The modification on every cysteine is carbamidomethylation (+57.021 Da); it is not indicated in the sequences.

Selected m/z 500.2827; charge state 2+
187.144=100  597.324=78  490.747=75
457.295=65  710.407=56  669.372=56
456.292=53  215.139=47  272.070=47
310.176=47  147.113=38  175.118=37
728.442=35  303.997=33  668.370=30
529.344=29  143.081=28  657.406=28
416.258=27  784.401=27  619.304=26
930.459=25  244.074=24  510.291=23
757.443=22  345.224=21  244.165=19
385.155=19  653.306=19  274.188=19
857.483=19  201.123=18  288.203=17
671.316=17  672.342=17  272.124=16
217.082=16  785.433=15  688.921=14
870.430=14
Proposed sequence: AAEAQLAGLR
Conf.: secure
Modified residues: none | Elemental formula: C42H74N14O14 | Monoisotopic mass: 998.5509 Da | Protein: Ciliary rootlet coiled-coil, rootletin (CROCC, E1BBS9) | Protein positions: 1404-1413 | Species: Bos taurus | Observed mass: 998.551 Da | Order not fixed by the main ion series: none
Marked peaks:
187.144=100 [?]  597.324=78 [?]  490.747=75 [?]
457.295=65 [?]  710.407=56 [?]  669.372=56 [?]
456.292=53 [?]  215.139=47 [?]  272.070=47 [?]
310.176=47 [?]  147.113=38 [?]  175.118=37 [y1]
728.442=35 [y7]  303.997=33 [?]  668.370=30 [?]
529.344=29 [y5]  143.081=28 [b2]  657.406=28 [y6]
416.258=27 [y4]  784.401=27 [?]  619.304=26 [?]
930.459=25 [?]  244.074=24 [?]  510.291=23 [?]
757.443=22 [?]  345.224=21 [y3]  244.165=19 [?]
385.155=19 [?]  653.306=19 [?]  274.188=19 [?]
857.483=19 [y8]  201.123=18 [?]  288.203=17 [y2]
671.316=17 [?]  672.342=17 [?]  272.124=16 [b3]
217.082=16 [?]  785.433=15 [?]  688.921=14 [?]
870.430=14 [?]

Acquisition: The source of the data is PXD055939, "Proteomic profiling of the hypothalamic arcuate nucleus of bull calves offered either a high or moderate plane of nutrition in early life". Source species: Bos taurus. Experimental condition: material: hypothalamic arcuate nucleus. The protease here was trypsin. Instrument used: Q Exactive HF. Fragmentation used: HCD.